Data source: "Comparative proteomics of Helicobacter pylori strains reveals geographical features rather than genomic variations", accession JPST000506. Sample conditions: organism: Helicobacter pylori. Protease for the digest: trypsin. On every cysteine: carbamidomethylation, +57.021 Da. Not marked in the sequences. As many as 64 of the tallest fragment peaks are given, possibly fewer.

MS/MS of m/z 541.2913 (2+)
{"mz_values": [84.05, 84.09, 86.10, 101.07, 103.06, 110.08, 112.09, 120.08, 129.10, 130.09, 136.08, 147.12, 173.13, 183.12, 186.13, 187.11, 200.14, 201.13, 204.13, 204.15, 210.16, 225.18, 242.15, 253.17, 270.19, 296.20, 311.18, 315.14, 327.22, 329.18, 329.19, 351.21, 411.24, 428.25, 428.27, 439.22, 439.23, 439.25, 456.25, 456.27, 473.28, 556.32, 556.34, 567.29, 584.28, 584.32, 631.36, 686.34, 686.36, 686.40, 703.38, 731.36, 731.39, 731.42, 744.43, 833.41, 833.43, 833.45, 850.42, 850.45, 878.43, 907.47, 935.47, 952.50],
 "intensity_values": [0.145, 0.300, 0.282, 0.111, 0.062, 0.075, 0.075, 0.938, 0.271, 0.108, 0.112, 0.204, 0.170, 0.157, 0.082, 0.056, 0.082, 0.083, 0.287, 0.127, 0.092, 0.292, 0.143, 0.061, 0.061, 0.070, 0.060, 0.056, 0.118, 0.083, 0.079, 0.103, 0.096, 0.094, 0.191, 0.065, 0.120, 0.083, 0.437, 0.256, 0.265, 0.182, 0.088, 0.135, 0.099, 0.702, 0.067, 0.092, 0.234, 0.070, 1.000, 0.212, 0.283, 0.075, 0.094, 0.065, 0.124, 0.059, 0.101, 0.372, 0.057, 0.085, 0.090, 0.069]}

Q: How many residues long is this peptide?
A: 9 residues in total.

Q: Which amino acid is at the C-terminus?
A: Lysine, i.e. K.

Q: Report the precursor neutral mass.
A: By the relation M = (m/z − 1.00728) × 2, M is 1080.568 Da.

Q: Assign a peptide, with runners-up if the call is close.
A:
- RLGEQFFGK, near certain, 99%

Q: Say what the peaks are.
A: 204.13 (y2); 270.19 (b2); 327.22 (b3); 351.21 (y3); 439.23 (b4-NH3); 456.25 (b4); 556.32 (a5); 567.29 (b5-NH3); 584.32 (b5); 731.39 (b6); 907.47 (y8-H2O); 935.47 (b8)

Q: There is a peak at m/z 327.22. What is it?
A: The ion b3 accounts for m/z 327.22: the first 3 residues (RLG), charge 1+.

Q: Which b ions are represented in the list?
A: b2, b3, b4, b5, b6 and b8.

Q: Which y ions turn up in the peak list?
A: y2 and y3.

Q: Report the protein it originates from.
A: Amino acid ABC transporter substrate-binding protein (HG562_04725, A0AAE7P9K7, Helicobacter pylori), residues 245 to 253 (shared; other genes: 35).